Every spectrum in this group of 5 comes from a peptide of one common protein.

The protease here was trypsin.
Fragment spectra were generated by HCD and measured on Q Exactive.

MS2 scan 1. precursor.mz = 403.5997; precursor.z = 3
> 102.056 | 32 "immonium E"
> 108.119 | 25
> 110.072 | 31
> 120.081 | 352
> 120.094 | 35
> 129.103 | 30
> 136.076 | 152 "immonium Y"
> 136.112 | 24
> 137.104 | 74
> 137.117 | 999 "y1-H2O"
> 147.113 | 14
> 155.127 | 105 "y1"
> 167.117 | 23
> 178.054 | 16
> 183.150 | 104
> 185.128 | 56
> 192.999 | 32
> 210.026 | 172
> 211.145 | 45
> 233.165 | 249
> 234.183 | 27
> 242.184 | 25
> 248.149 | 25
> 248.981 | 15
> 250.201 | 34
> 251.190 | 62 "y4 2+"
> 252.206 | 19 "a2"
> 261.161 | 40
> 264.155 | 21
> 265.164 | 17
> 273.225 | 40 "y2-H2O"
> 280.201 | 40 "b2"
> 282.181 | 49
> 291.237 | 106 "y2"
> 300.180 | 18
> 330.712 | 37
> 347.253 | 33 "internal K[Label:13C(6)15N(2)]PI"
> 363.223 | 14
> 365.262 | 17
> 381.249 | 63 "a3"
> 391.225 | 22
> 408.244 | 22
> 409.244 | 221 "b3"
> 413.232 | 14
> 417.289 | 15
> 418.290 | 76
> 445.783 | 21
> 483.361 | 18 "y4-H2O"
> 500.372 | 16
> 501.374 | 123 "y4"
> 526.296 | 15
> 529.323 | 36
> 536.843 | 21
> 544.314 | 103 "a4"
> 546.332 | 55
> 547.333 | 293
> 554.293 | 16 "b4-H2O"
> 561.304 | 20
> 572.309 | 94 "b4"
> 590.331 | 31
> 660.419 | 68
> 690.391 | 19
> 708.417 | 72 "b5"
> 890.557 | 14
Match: R[Label:13C(6)15N(4)]LEYK[Label:13C(6)15N(2)]PIK[Label:13C(6)15N(2)]K[Label:13C(6)15N(2)] (almost certain, 99%)

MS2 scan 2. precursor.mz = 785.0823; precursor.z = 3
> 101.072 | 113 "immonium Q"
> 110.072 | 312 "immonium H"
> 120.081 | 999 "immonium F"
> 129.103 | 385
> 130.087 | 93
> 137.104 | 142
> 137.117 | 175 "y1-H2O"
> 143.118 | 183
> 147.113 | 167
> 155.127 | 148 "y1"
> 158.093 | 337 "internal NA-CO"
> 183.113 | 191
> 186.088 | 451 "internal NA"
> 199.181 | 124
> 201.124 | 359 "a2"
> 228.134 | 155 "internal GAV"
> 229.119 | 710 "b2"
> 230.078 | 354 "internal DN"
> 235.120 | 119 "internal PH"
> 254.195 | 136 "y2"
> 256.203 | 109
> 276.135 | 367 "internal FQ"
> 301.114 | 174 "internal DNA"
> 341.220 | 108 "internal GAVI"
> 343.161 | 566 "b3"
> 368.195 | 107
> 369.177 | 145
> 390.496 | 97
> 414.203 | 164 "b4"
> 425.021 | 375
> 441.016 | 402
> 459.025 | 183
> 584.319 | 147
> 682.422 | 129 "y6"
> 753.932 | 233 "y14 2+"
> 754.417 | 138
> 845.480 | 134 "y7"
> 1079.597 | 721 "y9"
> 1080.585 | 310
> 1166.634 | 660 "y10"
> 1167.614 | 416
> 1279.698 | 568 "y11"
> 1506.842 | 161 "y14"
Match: LDNASAFQGAVISPHYDSLLVK[Label:13C(6)15N(2)] (almost certain, 99%)

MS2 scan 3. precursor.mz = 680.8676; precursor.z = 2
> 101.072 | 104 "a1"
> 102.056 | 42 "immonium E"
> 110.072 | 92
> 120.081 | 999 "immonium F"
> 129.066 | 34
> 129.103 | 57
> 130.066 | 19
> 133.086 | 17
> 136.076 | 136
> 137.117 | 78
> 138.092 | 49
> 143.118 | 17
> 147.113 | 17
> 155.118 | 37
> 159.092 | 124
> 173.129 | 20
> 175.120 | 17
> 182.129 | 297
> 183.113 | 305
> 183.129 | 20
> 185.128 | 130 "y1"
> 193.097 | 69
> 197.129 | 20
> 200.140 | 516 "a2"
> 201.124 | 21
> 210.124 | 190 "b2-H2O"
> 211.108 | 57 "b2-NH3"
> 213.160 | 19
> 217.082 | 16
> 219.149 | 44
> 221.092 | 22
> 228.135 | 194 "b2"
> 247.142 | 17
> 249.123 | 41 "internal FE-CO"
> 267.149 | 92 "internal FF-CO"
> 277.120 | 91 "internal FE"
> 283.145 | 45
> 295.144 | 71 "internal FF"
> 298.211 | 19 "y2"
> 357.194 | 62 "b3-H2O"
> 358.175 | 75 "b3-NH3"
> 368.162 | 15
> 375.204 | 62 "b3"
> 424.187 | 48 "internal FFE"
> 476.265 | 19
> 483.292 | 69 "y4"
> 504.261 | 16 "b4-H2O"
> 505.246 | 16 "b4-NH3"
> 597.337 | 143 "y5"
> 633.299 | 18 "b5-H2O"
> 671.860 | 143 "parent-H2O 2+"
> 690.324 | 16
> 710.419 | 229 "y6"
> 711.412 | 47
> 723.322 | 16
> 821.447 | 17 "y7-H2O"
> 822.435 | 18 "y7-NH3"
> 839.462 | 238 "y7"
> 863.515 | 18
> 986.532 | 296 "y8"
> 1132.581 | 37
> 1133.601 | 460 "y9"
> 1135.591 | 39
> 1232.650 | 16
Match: QVFFELNGQLR[Label:13C(6)15N(4)] (almost certain, 99%)

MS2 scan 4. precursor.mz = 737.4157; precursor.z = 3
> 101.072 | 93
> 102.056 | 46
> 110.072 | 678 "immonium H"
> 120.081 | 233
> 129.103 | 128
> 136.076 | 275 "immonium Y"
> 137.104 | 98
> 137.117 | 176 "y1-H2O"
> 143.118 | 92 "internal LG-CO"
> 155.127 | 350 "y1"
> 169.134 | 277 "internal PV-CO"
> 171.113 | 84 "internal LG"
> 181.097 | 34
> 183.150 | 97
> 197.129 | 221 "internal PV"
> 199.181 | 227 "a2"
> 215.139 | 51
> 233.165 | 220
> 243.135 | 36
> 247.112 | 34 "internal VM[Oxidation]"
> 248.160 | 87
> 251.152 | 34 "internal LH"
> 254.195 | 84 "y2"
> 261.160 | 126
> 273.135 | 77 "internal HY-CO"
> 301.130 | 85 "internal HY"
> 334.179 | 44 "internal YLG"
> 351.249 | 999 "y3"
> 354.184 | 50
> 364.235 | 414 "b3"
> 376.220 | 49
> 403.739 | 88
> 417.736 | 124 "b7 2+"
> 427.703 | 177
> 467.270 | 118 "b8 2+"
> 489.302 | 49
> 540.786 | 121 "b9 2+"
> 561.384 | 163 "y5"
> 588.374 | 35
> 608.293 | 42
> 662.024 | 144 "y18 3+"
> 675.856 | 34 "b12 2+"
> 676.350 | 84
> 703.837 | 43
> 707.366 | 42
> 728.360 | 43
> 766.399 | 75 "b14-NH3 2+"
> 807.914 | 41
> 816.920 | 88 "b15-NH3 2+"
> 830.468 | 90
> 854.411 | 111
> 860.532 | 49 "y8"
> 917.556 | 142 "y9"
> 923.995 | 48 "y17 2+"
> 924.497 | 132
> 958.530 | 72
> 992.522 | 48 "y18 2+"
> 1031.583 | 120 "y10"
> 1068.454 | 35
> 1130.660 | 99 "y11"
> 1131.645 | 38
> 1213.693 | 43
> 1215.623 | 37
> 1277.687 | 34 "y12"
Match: LLHYLGHVM[Oxidation]VNGPTTPIPVK[Label:13C(6)15N(2)] (almost certain, 99%)

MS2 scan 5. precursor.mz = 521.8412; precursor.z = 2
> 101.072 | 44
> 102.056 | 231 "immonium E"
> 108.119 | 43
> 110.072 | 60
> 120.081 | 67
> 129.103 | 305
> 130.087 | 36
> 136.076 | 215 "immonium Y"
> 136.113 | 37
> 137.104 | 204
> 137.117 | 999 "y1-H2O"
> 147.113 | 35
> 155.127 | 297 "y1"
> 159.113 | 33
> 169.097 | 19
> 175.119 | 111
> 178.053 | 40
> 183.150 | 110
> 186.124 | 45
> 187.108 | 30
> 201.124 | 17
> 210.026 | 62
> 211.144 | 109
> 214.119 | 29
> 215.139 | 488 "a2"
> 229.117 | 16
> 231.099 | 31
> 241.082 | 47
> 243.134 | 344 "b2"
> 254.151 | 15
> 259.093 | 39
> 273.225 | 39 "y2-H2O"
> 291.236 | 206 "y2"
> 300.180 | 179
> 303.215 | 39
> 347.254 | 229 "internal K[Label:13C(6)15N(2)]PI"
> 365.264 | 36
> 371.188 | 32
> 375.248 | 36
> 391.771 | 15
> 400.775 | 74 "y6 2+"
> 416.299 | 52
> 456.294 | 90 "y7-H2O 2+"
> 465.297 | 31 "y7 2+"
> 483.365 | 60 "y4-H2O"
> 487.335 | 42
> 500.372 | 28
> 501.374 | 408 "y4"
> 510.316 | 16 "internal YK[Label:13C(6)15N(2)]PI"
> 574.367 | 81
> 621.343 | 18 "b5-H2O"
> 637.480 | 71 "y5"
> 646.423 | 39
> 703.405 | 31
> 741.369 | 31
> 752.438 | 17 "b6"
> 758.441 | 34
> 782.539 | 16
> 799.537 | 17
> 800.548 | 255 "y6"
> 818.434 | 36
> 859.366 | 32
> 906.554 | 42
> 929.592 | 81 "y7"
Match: LEYK[Label:13C(6)15N(2)]PIK[Label:13C(6)15N(2)]K[Label:13C(6)15N(2)] (almost certain, 99%)

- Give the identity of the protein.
  Pyruvate carboxylase, mitochondrial (PC, P11498, Homo sapiens).

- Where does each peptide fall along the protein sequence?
  RLEYKPIKK (31-39), LEYKPIKK (32-39), LDNASAFQGAVISPHYDSLLVK (407-428), LLHYLGHVMVNGPTTPIPVK (500-519), QVFFELNGQLR (1075-1085).

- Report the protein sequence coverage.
  5% coverage, from 62 of 1178 residues.